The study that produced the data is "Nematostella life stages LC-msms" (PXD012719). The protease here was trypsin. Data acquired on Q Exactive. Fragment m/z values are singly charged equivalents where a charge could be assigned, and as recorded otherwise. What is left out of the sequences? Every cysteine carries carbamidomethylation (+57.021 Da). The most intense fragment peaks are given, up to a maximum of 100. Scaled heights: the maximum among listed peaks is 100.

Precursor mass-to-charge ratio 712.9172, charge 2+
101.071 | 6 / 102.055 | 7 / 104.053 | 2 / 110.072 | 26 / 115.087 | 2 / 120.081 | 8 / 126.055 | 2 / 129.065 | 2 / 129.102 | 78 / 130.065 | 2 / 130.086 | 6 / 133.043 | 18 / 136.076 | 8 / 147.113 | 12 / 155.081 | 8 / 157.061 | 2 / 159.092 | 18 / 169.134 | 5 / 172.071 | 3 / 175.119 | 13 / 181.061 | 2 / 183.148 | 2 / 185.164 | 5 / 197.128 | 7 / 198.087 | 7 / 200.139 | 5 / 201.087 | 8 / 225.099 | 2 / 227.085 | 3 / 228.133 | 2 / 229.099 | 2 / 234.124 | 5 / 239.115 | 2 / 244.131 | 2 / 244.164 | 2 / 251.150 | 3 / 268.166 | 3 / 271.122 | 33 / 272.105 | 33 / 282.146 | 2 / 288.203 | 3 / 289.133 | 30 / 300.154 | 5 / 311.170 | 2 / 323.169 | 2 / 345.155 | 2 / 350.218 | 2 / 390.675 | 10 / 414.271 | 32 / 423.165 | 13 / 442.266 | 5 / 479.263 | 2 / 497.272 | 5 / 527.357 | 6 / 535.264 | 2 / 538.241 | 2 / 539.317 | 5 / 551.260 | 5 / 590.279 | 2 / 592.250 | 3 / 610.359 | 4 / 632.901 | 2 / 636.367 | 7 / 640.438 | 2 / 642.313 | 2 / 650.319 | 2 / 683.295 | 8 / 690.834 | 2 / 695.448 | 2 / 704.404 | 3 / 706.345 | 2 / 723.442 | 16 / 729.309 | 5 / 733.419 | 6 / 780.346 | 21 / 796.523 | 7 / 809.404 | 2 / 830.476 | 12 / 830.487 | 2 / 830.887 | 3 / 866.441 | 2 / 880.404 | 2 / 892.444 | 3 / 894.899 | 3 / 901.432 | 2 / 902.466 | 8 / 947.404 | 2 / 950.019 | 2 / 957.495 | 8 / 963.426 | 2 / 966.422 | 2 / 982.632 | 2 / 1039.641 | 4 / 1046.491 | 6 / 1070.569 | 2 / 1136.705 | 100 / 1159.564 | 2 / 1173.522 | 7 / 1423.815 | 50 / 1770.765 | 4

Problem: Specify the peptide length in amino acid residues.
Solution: 14 residues in total.

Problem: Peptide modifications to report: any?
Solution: None.

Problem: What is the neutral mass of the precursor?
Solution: By the relation M = (m/z − 1.00728) × 2, M is 1423.820 Da.

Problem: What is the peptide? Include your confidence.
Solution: CKPGSVGVLLPGLK - very strong

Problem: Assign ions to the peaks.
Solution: y1 = 147.113, y4 = 414.271, y5 = 527.357, y6 = 640.438, y8 = 796.523, y10 = 982.632, y11 = 1039.641, y12 = 1136.705, y13++ = 632.901, b2 = 289.133, y1-H2O = 129.102, y1-NH3 = 130.086, b2-H2O = 271.122, b2-NH3 = 272.105, a1 = 133.043, precursor-NH3++ = 704.404, int(GSV) = 244.131, int(LPG) = 268.166, int(PGSVGV) = 497.272

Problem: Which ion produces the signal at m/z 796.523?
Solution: That's y8 at m/z 796.523, in other words the last 8 residues (GVLLPGLK), charge 1+.